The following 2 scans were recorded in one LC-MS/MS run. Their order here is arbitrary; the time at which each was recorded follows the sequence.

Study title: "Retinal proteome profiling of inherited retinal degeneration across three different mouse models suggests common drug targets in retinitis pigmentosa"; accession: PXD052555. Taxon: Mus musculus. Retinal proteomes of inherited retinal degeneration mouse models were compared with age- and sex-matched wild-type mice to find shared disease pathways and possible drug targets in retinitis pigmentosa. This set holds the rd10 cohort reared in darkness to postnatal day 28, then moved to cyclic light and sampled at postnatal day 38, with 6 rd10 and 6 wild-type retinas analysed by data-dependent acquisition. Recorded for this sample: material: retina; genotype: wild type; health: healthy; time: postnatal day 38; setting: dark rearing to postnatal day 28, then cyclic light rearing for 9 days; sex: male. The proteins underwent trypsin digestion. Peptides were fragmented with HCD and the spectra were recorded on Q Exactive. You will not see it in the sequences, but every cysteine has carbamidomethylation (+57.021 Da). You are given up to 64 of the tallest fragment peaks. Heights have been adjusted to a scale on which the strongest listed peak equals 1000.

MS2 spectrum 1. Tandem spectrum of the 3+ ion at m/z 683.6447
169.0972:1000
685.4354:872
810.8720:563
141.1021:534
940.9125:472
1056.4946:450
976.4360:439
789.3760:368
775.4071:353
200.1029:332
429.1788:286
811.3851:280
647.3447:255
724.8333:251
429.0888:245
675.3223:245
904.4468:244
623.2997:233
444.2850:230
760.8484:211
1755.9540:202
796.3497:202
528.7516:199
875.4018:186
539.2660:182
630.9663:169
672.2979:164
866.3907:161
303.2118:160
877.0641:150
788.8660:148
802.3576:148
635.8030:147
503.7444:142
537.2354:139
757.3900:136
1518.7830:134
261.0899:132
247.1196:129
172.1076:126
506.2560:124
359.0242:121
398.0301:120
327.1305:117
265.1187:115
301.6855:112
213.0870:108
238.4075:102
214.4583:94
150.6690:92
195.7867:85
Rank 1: PAMETAAEENTEQSQERK
Confidence in the match: 99%
Could also be: none close
What each peak is:
141.1021 a2
169.0972 b2
261.0899 internal ME
303.2118 y2
429.1788 b4
647.3447 y5
672.2979 b7
724.8333 y12 2+
757.3900 y6-H2O
775.4071 y6
802.3576 y14-NH3 2+
810.8720 y14 2+
866.3907 y15-H2O 2+
875.4018 y15 2+
904.4468 y7
940.9125 y16 2+
976.4360 y17 2+
Retention time: 30.3 min

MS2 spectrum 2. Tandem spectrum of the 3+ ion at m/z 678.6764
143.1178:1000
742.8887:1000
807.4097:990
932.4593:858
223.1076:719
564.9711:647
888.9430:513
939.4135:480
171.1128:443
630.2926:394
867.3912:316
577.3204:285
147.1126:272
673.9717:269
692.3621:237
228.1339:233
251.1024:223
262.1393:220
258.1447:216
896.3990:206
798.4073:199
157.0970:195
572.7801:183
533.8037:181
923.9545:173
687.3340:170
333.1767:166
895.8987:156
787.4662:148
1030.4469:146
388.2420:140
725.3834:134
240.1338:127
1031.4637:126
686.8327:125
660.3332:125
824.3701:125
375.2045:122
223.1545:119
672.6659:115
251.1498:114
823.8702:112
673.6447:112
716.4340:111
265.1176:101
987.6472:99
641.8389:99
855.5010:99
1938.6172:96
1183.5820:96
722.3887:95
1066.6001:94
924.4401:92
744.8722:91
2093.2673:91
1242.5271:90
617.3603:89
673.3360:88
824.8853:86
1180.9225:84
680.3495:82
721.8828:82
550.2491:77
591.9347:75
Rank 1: GLSYETTESPRPVGQVADK
Confidence in the match: 99%
Could also be: none close
What each peak is:
143.1178 a2
147.1126 y1
157.0970 internal VG
171.1128 b2
223.1076 internal SY-CO
228.1339 internal QV
240.1338 b3-H2O
251.1024 internal SY
258.1447 b3
262.1393 y2
333.1767 y3
533.8037 y10 2+
550.2491 b5
577.3204 y11 2+
641.8389 y12 2+
672.6659 precursor-H2O 3+
692.3621 y13 2+
742.8887 y14 2+
798.4073 y15-H2O 2+
807.4097 y15 2+
888.9430 y16 2+
932.4593 y17 2+
1066.6001 y10
Retention time: 52.7 min